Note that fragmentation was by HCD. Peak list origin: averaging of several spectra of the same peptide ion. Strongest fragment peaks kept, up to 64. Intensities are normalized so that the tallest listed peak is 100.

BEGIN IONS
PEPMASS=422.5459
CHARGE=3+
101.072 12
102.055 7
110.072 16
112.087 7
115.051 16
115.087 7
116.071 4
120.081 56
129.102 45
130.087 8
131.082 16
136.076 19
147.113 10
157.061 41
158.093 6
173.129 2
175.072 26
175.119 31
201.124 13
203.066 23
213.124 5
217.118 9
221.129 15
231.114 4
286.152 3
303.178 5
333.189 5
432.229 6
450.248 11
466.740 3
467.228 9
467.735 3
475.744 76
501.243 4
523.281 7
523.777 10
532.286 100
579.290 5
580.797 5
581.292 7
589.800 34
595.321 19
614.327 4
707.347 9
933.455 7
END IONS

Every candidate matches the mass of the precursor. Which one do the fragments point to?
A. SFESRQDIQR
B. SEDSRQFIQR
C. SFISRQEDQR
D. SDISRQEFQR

D fits best. Number of matched b and y ions: 3 for A, 3 for B, 3 for C and 10 for D.

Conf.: 99%
Assigned peaks: 101.072 (imm Q), 102.055 (imm E), 112.087 (imm R-NH3), 120.081 (imm F), 158.093 (y1-NH3), 173.129 (internal IS-CO), 175.072 (a2), 175.119 (y1), 201.124 (internal IS), 203.066 (b2), 286.152 (y2-NH3), 303.178 (y2), 432.229 (y6++), 450.248 (y3), 466.740 (y7-H2O++), 467.228 (y7-NH3++), 467.735 (y7-NH3++ M+1), 475.744 (y7++), 501.243 (internal SRQE), 523.281 (y8-H2O++), 523.777 (y8-NH3++), 532.286 (y8++), 579.290 (y4), 580.797 (y9-H2O++), 581.292 (y9-NH3++), 589.800 (y9++), 707.347 (y5), 933.455 (y7-NH3)